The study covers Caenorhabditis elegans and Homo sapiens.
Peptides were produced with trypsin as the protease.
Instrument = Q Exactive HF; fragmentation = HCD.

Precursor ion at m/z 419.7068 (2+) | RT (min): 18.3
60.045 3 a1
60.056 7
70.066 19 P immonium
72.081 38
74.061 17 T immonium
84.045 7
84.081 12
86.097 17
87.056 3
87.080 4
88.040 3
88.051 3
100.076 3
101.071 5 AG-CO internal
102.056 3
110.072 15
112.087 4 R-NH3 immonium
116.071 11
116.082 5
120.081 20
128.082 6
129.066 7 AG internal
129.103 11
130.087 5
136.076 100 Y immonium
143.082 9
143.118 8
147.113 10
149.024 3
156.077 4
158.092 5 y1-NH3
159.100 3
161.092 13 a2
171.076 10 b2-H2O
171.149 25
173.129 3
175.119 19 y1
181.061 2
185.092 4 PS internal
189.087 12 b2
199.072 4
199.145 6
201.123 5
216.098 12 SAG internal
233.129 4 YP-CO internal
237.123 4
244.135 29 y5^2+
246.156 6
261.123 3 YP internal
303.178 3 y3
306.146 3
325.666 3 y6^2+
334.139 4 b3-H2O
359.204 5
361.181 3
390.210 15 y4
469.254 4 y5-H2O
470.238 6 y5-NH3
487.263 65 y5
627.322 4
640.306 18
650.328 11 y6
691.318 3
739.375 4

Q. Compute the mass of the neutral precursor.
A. 837.399 Da, which is the difference m/z − 1.00728 multiplied by 2.

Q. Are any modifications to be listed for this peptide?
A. No.

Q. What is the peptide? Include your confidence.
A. STYPSAGR
Match confidence: confident
Not ruled out: none close

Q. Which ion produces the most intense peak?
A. m/z 136.076, ion Y immonium, the immonium ion of tyrosine.

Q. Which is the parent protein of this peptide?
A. P-type domain-containing protein (aagr-2, Q21750, Caenorhabditis elegans), residues 572 to 579.